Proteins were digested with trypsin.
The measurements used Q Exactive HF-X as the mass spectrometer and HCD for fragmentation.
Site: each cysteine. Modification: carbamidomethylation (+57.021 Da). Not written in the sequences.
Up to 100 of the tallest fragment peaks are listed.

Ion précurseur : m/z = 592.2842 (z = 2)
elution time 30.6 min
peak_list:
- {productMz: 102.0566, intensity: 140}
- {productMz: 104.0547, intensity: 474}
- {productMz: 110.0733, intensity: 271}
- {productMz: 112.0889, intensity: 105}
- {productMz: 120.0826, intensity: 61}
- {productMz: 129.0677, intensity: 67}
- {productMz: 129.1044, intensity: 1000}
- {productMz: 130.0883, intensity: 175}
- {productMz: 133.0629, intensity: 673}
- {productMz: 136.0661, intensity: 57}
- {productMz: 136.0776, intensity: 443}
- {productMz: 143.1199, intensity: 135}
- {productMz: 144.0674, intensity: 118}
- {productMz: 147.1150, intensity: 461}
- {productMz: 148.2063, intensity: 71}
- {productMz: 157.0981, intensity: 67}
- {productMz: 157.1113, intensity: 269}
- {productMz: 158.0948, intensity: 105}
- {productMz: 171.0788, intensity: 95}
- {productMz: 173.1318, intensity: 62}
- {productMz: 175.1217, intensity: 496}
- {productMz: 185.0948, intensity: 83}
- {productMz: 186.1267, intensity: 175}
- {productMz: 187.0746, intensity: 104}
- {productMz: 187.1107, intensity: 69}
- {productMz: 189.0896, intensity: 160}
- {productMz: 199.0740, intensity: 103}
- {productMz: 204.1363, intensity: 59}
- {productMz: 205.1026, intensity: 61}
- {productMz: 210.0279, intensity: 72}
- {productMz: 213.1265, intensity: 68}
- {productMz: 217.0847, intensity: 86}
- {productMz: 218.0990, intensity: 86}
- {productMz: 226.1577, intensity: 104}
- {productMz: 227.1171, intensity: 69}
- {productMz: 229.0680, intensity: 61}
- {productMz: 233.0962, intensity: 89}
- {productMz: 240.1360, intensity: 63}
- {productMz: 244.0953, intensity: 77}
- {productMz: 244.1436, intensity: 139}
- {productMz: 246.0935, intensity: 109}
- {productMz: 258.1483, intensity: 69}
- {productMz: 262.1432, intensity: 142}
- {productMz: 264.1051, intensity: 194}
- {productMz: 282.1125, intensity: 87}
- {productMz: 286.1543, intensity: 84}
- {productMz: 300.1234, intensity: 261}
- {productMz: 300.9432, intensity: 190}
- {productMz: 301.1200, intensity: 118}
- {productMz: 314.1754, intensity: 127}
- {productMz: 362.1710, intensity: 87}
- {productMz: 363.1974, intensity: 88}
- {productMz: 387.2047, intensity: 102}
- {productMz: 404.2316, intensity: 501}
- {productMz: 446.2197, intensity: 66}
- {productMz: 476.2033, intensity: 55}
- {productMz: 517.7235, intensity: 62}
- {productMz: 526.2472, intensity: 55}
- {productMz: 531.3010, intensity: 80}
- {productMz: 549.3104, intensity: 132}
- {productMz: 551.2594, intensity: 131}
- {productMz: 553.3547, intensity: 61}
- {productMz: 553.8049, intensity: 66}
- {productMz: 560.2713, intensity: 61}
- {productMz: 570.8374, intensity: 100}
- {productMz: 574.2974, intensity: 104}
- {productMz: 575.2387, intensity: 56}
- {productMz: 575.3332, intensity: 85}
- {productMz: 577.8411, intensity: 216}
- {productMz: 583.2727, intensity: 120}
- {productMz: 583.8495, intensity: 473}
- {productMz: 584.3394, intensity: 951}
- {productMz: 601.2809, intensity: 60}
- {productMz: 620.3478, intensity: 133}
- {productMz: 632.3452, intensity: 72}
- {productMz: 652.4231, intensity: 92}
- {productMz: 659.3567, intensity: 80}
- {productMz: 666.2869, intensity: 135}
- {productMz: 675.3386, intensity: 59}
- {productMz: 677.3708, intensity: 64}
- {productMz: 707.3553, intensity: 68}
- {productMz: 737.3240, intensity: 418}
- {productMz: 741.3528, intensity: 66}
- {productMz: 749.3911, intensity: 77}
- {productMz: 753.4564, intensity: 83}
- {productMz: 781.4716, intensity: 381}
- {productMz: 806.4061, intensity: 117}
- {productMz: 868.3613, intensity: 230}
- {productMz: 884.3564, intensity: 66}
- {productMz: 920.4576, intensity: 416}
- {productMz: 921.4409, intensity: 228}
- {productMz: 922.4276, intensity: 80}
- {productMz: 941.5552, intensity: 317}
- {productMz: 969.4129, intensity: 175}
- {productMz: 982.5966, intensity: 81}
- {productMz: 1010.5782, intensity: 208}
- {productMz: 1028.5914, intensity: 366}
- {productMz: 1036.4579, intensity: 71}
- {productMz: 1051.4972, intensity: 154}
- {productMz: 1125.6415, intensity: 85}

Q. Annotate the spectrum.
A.
102.0566,Imm-E
104.0547,Imm-M
133.0629,y1
136.0776,Imm-Y
246.0935,y2-H2O
264.1051,y2
526.2472,b10++
531.3010,b5-H2O
549.3104,b5
583.2727,prec-H2O++
620.3478,b6
659.3567,b7-H2O
677.3708,b7
806.4061,b8
920.4576,b9
1051.4972,b10

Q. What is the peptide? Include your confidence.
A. KYASVAGENMN [0.99]